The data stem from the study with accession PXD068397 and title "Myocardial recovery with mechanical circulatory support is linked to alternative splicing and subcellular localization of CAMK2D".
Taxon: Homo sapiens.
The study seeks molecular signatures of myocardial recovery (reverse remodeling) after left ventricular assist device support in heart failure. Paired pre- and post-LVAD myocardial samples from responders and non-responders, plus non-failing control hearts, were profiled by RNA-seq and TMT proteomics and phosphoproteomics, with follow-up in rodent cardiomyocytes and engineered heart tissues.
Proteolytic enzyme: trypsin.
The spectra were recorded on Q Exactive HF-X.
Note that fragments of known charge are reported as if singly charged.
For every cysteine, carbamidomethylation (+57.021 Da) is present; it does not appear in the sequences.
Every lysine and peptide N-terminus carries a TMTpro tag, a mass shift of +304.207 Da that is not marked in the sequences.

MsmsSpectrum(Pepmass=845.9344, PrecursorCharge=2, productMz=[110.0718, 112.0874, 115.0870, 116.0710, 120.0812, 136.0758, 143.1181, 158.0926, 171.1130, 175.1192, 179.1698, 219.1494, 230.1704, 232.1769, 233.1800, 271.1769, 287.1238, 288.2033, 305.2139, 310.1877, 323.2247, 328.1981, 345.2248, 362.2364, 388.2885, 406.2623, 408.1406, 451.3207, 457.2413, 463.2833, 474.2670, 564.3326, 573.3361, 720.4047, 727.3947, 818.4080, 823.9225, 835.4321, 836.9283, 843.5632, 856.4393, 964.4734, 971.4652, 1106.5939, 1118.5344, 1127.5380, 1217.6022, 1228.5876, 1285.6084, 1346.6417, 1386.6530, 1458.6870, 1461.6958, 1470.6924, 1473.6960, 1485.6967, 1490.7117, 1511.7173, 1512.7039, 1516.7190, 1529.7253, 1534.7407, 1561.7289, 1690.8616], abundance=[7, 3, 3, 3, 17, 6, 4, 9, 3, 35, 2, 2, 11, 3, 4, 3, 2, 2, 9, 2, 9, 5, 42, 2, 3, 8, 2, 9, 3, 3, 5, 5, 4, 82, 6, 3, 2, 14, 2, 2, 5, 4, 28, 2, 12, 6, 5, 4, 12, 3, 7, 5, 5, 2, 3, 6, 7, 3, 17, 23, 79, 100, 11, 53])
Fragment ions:
- y1 +R, 175.1192
- y2 +L, 288.2033
- y3 +G, 345.2248
- y4 +E, 474.2670
- y5 +V, 573.3361
- y6 +F, 720.4047
- y7 +D, 835.4321
- y8 +E, 964.4734
- y9 +Y, 1127.5380
- y10 +T, 1228.5876
- y11 +G, 1285.6084
- b1 +T, 406.2623
- b2 +G, 463.2833
- b3 +T, 564.3326
- b4 +Y, 727.3947
- b5 +E, 856.4393
- b6 +D, 971.4652
- b7 +F, 1118.5344
- b8 +V, 1217.6022
- b9 +E, 1346.6417
- y1-NH3, 158.0926
- y2-NH3, 271.1769
- y3-NH3, 328.1981
- y4-NH3, 457.2413
- y7-NH3, 818.4080
- precursor-H2O²⁺, 836.9283
- precursor, 1690.8616
- int GL-CO, 143.1181
- int GL, 171.1130
- int YED, 408.1406
- imm. R-NH3, 112.0874
- imm. F, 120.0812
- imm. Y, 136.0758
- tag ion, 305.2139
Best hit: TGTYEDFVEGLR
Probability: 99%
Chemical formula: C69[13C]7H116N16[15N]2O25 | Backbone bonds with an ion: 11 of 11 | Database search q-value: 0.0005 | Taxon: Homo sapiens | Precursor neutral mass: 1689.854 Da | Residues whose order the peaks leave open: none